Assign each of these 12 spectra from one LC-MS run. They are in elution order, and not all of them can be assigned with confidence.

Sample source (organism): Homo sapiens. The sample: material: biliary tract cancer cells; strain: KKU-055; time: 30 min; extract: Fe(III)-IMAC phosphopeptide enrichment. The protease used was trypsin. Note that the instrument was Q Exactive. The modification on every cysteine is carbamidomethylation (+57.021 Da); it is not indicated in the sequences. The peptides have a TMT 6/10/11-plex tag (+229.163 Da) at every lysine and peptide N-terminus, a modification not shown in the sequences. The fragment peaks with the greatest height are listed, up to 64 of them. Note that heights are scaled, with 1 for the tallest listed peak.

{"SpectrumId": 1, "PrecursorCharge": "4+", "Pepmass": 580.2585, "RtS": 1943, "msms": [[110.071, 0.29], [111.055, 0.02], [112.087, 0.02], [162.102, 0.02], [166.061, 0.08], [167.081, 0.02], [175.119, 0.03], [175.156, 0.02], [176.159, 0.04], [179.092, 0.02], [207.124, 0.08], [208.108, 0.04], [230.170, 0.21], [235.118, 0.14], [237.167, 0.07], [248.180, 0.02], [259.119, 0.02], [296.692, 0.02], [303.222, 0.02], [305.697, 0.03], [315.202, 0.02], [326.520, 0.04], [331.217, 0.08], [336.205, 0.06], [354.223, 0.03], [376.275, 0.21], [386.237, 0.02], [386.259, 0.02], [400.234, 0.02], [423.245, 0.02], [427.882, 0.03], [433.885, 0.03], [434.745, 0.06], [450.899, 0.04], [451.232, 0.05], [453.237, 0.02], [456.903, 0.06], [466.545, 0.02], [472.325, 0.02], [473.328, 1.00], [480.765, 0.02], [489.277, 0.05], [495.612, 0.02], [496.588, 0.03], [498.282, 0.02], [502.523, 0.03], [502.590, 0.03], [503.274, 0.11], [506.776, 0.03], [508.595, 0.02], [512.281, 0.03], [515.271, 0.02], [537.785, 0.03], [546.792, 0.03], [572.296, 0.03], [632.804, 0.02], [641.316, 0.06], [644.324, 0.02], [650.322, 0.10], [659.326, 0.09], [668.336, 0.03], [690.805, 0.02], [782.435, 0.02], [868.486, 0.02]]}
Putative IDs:
* TPSRQS[Phospho]HSSS[Phospho]S[Phospho]PHPK | 40%
* TPSRQS[Phospho]HSS[Phospho]SS[Phospho]PHPK | 35%
* TPSRQS[Phospho]HSS[Phospho]S[Phospho]SPHPK | 10%
* TPSRQS[Phospho]HS[Phospho]SSS[Phospho]PHPK | 5%
The site of the modification is ambiguous.
Peaks accounted for, assuming the first: Imm-H 110.071; Imm-R-17 112.087; internal PH-28 207.124; tag ion 230.170; internal PH 235.118; y2^2 237.167; a1 303.222; y3^2 305.697; b1 331.217; b4^2 336.205; y4^2 354.223; y1 376.275; b5^2 400.234; b6-98^2 434.745; y2 473.328; b7-98^2 503.274; b8-98^2 546.792; b5-17 782.435; b6-98 868.486

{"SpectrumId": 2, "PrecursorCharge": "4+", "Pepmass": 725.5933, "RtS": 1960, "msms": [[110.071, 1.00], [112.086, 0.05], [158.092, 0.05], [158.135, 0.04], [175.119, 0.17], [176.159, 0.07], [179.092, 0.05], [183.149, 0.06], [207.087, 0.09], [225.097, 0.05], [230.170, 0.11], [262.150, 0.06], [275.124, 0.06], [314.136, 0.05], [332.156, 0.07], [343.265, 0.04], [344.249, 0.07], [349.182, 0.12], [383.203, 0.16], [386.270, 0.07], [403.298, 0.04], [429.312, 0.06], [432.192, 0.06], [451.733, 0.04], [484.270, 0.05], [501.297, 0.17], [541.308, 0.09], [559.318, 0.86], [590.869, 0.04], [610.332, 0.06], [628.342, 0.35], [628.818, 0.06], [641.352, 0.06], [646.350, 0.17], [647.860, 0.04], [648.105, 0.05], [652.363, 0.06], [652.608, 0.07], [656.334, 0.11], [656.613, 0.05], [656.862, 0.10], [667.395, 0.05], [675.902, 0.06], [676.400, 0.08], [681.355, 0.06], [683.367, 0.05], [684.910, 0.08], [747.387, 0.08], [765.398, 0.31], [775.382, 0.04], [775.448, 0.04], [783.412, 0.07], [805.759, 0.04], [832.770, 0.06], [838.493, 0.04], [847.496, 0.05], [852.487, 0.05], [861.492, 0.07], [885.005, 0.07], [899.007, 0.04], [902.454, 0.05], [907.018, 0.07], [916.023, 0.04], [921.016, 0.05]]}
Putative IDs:
* RDKPRS[Phospho]TS[Phospho]PAGQHHS[Phospho]PISSR | 65%
* RDKPRS[Phospho]T[Phospho]SPAGQHHS[Phospho]PISSR | 20%
* RDKPRST[Phospho]S[Phospho]PAGQHHS[Phospho]PISSR | 15%
The site of the modification is ambiguous.
Peaks accounted for, assuming the first: Imm-H 110.071; Imm-R-17 112.086; y1-17 158.092; y1 175.119; tag ion 230.170; y2 262.150; internal HH 275.124; y3-17 332.156; y3 349.182; y7-98^2 383.203; b1 386.270; y7^2 432.192; y8-98^2 451.733; b2-17 484.270; b2 501.297; y5-18 541.308; y5 559.318; b6-98^2 590.869; y6-98 628.342; y7-98 765.398; y8-98 902.454

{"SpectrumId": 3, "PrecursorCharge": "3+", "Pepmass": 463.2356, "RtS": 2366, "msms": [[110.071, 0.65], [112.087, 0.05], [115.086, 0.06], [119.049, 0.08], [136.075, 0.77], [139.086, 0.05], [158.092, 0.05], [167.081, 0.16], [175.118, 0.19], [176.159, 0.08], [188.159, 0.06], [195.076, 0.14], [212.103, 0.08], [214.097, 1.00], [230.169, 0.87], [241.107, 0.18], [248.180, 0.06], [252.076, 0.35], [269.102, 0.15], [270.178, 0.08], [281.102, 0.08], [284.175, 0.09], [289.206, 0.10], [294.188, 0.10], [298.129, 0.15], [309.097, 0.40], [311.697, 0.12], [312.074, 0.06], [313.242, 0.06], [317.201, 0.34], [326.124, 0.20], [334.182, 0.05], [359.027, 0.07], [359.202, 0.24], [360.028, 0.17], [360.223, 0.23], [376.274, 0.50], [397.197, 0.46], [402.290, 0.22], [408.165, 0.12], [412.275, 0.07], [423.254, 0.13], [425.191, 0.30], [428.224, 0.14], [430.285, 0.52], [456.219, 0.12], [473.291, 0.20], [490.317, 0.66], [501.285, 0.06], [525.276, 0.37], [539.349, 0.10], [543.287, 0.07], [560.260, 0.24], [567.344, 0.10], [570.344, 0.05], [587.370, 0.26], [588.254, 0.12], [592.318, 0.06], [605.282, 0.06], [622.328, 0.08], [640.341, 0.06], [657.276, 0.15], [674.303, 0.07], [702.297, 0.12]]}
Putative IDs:
* SLHT[Phospho]PPSPSR | 85%
* SLHTPPS[Phospho]PSR | 15%
The site of the modification is ambiguous.
Explained intensity: 33%; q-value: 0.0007
Peaks accounted for, assuming the first: Imm-H 110.071; Imm-R-17 112.087; y1-17 158.092; y1 175.118; tag ion 230.169; b3^2 284.175; a1 289.206; b1 317.201; y3 359.202; a2 402.290; b2-18 412.275; y4-18 428.224; b2 430.285; y5-18 525.276; a3 539.349; y5 543.287; b3 567.344; y6-18 622.328; y6 640.341

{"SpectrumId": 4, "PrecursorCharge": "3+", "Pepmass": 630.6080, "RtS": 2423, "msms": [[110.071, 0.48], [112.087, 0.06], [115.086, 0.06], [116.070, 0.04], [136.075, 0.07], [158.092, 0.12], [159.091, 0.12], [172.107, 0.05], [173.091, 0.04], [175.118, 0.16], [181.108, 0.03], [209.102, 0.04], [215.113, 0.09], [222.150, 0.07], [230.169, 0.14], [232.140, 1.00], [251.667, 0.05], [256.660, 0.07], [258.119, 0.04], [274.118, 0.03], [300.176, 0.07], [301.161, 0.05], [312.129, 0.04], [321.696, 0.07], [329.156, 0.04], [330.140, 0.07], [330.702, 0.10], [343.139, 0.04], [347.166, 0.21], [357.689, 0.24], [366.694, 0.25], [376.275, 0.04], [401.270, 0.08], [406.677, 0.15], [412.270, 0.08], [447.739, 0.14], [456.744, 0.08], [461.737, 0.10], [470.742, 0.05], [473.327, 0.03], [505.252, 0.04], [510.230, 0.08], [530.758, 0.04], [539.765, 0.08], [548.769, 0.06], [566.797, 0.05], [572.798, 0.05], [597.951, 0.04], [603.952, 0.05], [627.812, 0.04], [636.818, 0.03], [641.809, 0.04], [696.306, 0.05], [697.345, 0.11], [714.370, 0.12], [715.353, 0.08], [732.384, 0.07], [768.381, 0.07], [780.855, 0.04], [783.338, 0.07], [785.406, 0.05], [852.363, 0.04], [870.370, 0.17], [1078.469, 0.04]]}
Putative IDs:
* GRS[Phospho]SDAHSSWYNGR as its M+1 isotope | 35%
* GRSS[Phospho]DAHSSWYNGR as its M+1 isotope | 5%
The site of the modification is ambiguous.
Peaks accounted for, assuming the first: Imm-H 110.071; Imm-R-17 112.087; Imm-Y 136.075; y1-17 158.092; Imm-W 159.091; y1 175.118; internal AH-28 181.108; internal AH 209.102; y2-17 215.113; b2^2 222.150; tag ion 230.169; y2 232.140; b3-98^2 256.660; internal SW 274.118; b4-98^2 300.176; internal HSS 312.129; y3-17 329.156; b5-98^2 357.689; b5^2 406.677; b7-98^2 461.737; b8-98^2 505.252; b9-98^2 548.769; b10-98^2 641.809; b5-98 714.370; b6-98 785.406; y7-17 852.363

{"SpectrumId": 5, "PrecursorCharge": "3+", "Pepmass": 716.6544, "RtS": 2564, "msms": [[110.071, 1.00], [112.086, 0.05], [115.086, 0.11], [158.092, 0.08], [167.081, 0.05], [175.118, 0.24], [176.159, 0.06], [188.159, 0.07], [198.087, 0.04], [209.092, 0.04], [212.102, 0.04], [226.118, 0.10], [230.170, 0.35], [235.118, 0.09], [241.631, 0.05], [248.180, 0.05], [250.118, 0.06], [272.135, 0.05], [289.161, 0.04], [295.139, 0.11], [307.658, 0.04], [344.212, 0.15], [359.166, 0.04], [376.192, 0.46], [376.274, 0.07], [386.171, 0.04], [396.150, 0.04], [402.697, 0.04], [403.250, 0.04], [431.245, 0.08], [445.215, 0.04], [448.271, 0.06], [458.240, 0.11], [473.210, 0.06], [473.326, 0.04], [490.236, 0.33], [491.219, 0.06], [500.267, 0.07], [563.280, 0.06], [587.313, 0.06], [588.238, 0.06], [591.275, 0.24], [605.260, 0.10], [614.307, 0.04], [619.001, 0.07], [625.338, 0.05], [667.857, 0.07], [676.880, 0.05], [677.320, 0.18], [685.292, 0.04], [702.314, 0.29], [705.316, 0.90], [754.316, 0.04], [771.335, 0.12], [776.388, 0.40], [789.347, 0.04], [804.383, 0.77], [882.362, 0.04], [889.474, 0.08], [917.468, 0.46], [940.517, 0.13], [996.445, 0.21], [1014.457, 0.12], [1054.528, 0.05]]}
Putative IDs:
* NSCNVLHPQS[Phospho]PNN[Deamidated]SNR | 55%
* NSCNVLHPQS[Phospho]PN[Deamidated]NSNR | 30%
Peaks accounted for, assuming the first: Imm-H 110.071; Imm-R-17 112.086; y1-17 158.092; y1 175.118; internal PN 212.102; internal PQ 226.118; tag ion 230.170; internal HP 235.118; y2-17 272.135; y2 289.161; b1 344.212; y3-17 359.166; y3 376.192; y7-98^2 386.171; a2 403.250; b2 431.245; y4-18 473.210; y4 491.219; a3 563.280; y5-17 588.238; b3 591.275; y5 605.260; a4 677.320; y6-17 685.292; y6 702.314; b4 705.316; y7-98 771.335; a5 776.388; b5 804.383; a6 889.474; b6 917.468; y9-98 996.445; b7 1054.528

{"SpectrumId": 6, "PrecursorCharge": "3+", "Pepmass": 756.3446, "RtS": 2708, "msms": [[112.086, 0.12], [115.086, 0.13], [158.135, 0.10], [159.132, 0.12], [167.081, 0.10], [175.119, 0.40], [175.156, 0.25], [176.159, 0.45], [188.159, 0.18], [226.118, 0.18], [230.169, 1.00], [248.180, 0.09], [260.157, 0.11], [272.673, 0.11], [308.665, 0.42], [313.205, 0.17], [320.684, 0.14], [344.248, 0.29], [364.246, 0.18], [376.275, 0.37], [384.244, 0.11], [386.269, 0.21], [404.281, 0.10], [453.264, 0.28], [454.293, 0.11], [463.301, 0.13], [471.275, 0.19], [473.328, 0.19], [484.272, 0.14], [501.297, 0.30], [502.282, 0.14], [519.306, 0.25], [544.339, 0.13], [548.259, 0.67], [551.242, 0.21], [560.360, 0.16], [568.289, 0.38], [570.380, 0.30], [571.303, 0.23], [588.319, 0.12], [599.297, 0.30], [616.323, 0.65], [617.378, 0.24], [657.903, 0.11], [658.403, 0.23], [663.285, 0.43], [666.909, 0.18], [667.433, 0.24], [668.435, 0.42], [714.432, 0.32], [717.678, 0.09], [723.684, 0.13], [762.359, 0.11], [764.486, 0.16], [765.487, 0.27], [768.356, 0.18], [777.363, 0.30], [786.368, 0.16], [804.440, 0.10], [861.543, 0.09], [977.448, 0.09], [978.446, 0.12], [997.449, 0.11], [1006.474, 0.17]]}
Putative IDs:
* RDN[Deamidated]S[Phospho]SFDKDDNQMR | 80%
Peaks accounted for: Imm-R-17 112.086; y1 175.119; tag ion 230.169; b3^2 308.665; b1 386.269; b2-17 484.272; b2 501.297; y4 548.259; y7^2 568.289; internal DKD 588.319; b3-17 599.297; b3 616.323; y5 663.285; prec-98^3 723.684; y11-98^2 777.363

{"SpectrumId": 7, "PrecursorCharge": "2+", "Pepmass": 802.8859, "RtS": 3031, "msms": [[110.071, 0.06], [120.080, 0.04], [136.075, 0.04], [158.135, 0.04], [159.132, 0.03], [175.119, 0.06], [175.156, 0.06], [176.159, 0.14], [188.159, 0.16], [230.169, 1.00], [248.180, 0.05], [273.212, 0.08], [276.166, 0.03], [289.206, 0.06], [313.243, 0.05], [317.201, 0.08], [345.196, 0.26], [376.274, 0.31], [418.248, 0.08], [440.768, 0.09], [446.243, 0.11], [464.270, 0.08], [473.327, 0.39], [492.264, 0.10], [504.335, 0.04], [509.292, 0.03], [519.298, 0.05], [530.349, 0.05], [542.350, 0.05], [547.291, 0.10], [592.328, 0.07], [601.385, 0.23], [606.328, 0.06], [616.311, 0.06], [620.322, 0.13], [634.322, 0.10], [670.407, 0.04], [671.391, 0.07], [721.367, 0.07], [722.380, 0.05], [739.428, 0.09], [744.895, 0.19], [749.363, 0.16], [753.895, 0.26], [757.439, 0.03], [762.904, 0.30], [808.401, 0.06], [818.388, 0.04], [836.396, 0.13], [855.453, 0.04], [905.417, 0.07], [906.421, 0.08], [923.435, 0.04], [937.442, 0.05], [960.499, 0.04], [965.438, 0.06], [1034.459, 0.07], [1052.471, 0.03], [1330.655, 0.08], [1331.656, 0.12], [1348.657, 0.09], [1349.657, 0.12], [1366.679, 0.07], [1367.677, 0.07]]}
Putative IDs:
* DFQESS[Phospho]PQK as its M+1 isotope | 98%
Explained intensity: 44%; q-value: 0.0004
Peaks accounted for: Imm-F 120.080; tag ion 230.169; a1 317.201; b1 345.196; y1 376.274; a2 464.270; b2 492.264; y2 504.335; a3 592.328; y3 601.385; b3 620.322; y4-98 670.407; a4 721.367; b4 749.363; y5-98 757.439; a5 808.401; b5-18 818.388; b5 836.396; b6-98 905.417; b6-98 iso1 906.421

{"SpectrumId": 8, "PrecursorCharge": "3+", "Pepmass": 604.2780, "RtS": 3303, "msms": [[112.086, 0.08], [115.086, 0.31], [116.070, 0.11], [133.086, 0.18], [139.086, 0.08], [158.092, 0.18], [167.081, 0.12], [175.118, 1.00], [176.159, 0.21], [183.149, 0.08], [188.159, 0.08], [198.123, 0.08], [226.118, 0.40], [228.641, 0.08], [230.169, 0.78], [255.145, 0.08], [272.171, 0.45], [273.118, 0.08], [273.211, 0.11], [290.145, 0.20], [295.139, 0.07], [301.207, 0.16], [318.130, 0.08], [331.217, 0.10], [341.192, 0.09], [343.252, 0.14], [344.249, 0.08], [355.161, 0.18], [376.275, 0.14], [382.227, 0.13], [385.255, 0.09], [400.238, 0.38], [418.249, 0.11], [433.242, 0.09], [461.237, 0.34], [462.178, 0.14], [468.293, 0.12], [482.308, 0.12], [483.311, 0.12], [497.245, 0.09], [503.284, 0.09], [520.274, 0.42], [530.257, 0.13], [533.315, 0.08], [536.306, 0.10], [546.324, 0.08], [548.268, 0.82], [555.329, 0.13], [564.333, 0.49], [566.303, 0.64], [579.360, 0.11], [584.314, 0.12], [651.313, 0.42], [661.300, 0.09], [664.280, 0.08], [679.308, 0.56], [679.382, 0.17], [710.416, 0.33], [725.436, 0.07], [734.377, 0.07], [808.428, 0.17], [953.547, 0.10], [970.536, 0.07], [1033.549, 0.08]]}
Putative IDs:
* ACSMPQELPQS[Phospho]PR as its M+1 isotope | 99%
Explained intensity: 59%; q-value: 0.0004
Peaks accounted for: Imm-R-17 112.086; y1-17 158.092; y1 175.118; internal PQ-28 198.123; internal PQ 226.118; tag ion 230.169; y2-17 255.145; y2 272.171; a1 273.211; b1 301.207; y3-98 341.192; internal PQE 355.161; a2 433.242; b2 461.237; a3 520.274; b3-18 530.257; b3 548.268; y5-98 566.303; a4 651.313; b4-18 661.300; y5 664.280; b4 679.308; y6-98 679.382; y7-98 808.428; y9-98 1033.549

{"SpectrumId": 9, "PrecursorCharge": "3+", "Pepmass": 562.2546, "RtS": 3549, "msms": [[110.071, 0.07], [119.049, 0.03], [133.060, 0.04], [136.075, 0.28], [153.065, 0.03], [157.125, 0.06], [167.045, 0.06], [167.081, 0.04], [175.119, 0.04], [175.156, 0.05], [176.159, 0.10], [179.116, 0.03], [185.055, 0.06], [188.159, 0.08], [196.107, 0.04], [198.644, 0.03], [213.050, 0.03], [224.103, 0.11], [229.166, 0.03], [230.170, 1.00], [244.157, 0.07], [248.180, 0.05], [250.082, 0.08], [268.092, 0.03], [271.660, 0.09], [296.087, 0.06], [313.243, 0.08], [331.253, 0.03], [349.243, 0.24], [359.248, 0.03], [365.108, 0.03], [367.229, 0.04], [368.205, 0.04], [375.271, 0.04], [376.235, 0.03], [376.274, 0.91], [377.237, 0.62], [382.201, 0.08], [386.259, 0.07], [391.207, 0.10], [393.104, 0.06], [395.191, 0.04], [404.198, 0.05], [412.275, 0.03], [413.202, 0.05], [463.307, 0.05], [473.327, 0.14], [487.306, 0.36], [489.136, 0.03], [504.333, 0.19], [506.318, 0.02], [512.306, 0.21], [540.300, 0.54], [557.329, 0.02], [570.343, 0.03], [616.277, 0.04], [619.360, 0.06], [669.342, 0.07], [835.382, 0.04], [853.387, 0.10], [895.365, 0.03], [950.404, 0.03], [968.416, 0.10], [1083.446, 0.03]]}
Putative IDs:
* FYES[Phospho]DDDQK | 99%
Explained intensity: 67%; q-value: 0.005
Peaks accounted for: Imm-Y 136.075; tag ion 230.170; y2-17^2 244.157; a1 349.243; y1-17 359.248; y1 376.274; b1 377.237; y2-17 487.306; y2 504.333; a2 512.306; b2 540.300; y3 619.360; b3 669.342; b5-98 853.387; b6-98 968.416; b7-98 1083.446

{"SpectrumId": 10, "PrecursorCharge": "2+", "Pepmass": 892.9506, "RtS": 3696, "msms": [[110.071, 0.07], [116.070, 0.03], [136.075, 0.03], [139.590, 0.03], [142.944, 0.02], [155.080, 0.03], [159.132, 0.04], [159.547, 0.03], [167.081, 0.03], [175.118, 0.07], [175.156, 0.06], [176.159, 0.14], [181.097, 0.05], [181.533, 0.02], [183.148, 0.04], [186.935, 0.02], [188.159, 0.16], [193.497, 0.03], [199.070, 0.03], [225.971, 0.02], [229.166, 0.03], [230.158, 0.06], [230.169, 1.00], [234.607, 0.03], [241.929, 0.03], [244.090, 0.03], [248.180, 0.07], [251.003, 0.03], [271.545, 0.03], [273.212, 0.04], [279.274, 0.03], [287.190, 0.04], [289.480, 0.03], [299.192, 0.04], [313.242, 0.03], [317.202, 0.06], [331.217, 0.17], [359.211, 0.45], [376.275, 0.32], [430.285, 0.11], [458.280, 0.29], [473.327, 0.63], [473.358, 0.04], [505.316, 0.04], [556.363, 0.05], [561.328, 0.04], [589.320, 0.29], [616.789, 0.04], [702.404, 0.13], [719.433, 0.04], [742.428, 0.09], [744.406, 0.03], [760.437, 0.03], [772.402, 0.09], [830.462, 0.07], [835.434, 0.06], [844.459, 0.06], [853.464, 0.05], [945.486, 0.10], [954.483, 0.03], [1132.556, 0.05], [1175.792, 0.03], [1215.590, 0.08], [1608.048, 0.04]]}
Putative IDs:
* EVMLQN[Deamidated]GET[Phospho]PK | 90%
Explained intensity: 63%
Peaks accounted for: tag ion 230.169; internal QN[Deamidated] 244.090; a1 331.217; b1 359.211; y1 376.275; a2 430.285; b2 458.280; y2 473.327; y3-98 556.363; a3 561.328; b3 589.320; b4 702.404; y5-98 742.428; b5 830.462; b6 945.486

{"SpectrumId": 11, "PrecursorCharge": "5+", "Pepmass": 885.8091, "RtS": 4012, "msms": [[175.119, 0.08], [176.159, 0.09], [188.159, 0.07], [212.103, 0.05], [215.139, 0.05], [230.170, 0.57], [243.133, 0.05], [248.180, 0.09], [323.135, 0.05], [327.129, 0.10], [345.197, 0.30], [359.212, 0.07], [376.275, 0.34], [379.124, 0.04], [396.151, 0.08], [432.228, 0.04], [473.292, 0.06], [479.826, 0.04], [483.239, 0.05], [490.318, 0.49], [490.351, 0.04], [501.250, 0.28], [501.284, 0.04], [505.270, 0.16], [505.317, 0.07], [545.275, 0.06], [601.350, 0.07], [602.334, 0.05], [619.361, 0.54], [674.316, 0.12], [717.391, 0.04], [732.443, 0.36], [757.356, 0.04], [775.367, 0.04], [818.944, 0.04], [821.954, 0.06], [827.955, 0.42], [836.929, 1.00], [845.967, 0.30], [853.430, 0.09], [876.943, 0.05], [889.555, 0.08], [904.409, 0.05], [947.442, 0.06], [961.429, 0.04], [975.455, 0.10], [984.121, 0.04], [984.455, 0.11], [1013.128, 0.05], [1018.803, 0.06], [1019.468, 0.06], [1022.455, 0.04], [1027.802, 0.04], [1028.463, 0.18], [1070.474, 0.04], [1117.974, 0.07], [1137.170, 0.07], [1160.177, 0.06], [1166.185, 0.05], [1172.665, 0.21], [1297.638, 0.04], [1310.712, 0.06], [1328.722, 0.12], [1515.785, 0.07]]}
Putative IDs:
* EGEETEGSEEDDKENDKTEEMPNDS[Phospho]VLENK as its M+2 isotope | 45%
* EGEETEGS[Phospho]EEDDKENDKTEEMPNDSVLENK as its M+2 isotope | 20%
* EGEETEGSEEDDKENDKT[Phospho]EEMPNDSVLENK as its M+2 isotope | 15%
* EGEETEGSEEDDKEN[Deamidated]DKT[Phospho]EEMPNDSVLENK as its M+1 isotope | 5%
Peaks accounted for, assuming the first: tag ion 230.170; internal PND 327.129; b1 359.212; y1 376.275; y2-17 473.292; y2 490.318; b3 545.275; y3-18 601.350; y3-17 602.334; y3 619.361; b4 674.316; y4 732.443; b5-18 757.356; b5 775.367; b6 904.409; b7 961.429; b16-17^2 1117.974

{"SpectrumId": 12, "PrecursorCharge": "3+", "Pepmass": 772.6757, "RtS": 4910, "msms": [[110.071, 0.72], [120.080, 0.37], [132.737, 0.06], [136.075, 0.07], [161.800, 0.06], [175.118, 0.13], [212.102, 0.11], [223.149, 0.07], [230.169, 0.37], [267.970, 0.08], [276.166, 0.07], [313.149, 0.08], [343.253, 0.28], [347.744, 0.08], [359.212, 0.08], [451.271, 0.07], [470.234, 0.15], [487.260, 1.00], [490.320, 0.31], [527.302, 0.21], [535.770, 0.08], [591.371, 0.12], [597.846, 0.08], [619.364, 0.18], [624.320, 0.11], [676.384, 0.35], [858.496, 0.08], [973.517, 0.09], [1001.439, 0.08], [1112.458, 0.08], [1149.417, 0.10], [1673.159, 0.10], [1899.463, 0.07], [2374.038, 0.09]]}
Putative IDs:
* LFEGLS[Phospho]DDEDDFHPNTR | 99%
Explained intensity: 77%; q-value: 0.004
Peaks accounted for: Imm-H 110.071; Imm-F 120.080; y1 175.118; internal PN 212.102; tag ion 230.169; y2 276.166; internal PNT 313.149; b1 343.253; y4-17 470.234; y4 487.260; b2 490.320; a3 591.371; b3 619.364; y5 624.320; b4 676.384; b6-98 858.496; b7-98 973.517; y8 1001.439